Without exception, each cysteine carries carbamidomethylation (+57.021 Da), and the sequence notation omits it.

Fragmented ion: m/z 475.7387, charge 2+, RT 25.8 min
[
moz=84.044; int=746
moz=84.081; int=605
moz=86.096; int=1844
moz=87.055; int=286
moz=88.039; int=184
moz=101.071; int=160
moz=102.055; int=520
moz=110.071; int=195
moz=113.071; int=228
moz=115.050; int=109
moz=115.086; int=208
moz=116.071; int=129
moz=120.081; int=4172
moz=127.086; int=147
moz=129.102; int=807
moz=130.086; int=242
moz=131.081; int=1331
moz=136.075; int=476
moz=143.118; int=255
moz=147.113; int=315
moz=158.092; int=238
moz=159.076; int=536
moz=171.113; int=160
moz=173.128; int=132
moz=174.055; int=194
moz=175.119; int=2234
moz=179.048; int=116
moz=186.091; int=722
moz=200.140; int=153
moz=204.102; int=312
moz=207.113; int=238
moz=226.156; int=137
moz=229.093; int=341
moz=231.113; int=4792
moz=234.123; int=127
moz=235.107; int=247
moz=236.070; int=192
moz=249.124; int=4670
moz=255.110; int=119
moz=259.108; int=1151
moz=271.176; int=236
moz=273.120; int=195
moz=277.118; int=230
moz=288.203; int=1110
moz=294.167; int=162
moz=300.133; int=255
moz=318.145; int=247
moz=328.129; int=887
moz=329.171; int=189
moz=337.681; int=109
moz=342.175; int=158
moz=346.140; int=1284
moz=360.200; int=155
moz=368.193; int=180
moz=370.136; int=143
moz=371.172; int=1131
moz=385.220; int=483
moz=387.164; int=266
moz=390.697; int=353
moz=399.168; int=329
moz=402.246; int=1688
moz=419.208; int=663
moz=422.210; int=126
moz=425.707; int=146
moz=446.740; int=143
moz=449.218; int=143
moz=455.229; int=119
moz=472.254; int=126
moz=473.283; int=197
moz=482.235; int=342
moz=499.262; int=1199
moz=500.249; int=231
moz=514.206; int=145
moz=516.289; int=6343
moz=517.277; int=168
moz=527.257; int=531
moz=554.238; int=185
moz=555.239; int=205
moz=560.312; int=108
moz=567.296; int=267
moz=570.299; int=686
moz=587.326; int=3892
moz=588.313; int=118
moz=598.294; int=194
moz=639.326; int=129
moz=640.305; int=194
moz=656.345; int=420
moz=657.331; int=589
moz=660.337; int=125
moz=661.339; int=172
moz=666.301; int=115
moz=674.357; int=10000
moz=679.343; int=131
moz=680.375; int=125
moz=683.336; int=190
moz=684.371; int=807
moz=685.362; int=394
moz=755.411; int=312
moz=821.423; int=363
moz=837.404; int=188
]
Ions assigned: y1 +R = 175.119, y2 +I = 288.203, y3 +N = 402.246, y4 +N = 516.289, y5 +A = 587.326, y5(2+) = 294.167, y6 +S = 674.357, y6(2+) = 337.681, y7 +F = 821.423, b2 +EF = 277.118, y1-NH3 = 158.092, y2-NH3 = 271.176, y3-NH3 = 385.220, y4-NH3 = 499.262, y5-NH3 = 570.299, y6-H2O = 656.345, y6-NH3 = 657.331, y6-NH3(2+) = 329.171, b2-H2O = 259.108, b3-H2O = 346.140, a1 = 102.055, a2 = 249.124, internal-SA-CO = 131.081, internal-SA = 159.076, internal-FS-CO = 207.113, internal-NN = 229.093, internal-FS = 235.107, internal-SAN-H2O = 255.110, internal-SAN = 273.120, internal-NNI = 342.175, internal-SANN = 387.164, imm(E-H2O) = 84.044, imm(L/I) = 86.096, imm(N) = 87.055, imm(F) = 120.081
Candidate: EFSANNIR (99%)
Calculated monoisotopic mass: 949.4617 Da
Precursor error: +1.2 ppm
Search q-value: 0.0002
Protein: Phospho-2-dehydro-3-deoxyheptonate aldolase (KIW84_015708, A0A9D5BRX0)
Residues: 121-128

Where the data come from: Organism: Lathyrus oleraceus. Recorded for this sample: material: chloroplast membrane fraction; extract: sucrose gradient membrane fraction, in-gel tryptic digest. Digestion was done with trypsin. MS instrument: Orbitrap Eclipse.